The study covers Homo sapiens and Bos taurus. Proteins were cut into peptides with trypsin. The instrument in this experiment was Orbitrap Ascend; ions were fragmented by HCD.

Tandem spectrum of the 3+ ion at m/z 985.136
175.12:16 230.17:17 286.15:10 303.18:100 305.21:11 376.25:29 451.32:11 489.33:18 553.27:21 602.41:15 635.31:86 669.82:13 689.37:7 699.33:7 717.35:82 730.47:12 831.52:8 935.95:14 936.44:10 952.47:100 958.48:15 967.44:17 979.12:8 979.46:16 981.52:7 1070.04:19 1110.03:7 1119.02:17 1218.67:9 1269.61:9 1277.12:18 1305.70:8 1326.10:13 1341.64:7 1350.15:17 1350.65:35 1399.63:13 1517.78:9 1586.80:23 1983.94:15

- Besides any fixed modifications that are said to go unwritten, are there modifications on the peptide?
  Yes, it has a TMTpro tag on the N-terminus, carbamidomethylation on C6 and phosphorylation on S12.

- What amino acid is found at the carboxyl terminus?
  The residue is arginine (R).

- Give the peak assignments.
  - y1, 175.12
- y2-NH3, 286.15
- y2, 303.18
- intact tag, 305.21
- b1, 376.25
- b2, 489.33
- internal-PPRSD, 553.27
- b3, 602.41
- y11++, 635.31
- y12-H3PO4++, 669.82
- y6-H2O, 699.33
- y6, 717.35
- b4, 730.47
- b5, 831.52
- parent-H3PO4+++, 952.47
- parent-H2O+++, 979.12
- parent-H2O+++ iso1, 979.46
- b17-H3PO4++, 1070.04
- b17++, 1119.02
- b8, 1218.67
- y11, 1269.61
- b21-H3PO4++, 1277.12
- b9, 1305.70
- b21++, 1326.10
- b11, 1517.78
- b12-H3PO4, 1586.80

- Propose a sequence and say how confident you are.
  [TMTpro]-ALIQTC[Carbamidomethyl]LNSPDS[Phospho]PPRSDPTTDQR - 99%

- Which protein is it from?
  Serum response factor (SRF, P11831, Homo sapiens), residues 213 to 235 (other genes whose proteins hold it: 1).

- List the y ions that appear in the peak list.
  y1, y2, y6 and y11.